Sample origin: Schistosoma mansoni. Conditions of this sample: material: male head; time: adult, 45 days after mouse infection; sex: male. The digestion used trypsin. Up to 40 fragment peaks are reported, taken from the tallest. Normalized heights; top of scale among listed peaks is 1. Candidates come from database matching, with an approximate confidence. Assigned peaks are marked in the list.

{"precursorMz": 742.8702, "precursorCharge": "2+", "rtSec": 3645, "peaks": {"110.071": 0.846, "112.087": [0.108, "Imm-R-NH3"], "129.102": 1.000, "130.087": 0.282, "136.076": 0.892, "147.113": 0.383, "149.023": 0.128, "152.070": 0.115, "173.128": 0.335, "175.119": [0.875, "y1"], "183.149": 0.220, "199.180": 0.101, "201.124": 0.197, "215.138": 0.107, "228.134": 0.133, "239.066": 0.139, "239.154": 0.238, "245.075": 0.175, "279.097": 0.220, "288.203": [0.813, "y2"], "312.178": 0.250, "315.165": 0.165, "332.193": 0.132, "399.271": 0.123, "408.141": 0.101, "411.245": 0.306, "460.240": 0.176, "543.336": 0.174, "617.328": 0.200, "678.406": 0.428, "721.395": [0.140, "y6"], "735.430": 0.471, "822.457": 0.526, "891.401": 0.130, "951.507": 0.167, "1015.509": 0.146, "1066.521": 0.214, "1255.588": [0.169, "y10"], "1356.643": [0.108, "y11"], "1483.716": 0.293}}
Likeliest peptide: KTC(+57.02)TC(+57.02)LAFTNIR 90%
PTMs: carbamidomethylation on C3 and carbamidomethylation on C5
Formula: C62H105N19O19S2
Theoretical neutral mass: 1483.7276 Da
Precursor mass error: -1.1 ppm
Matched intensity: 19%
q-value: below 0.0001
Protein match: 60S ribosomal protein L7a (A0A3Q0KV34)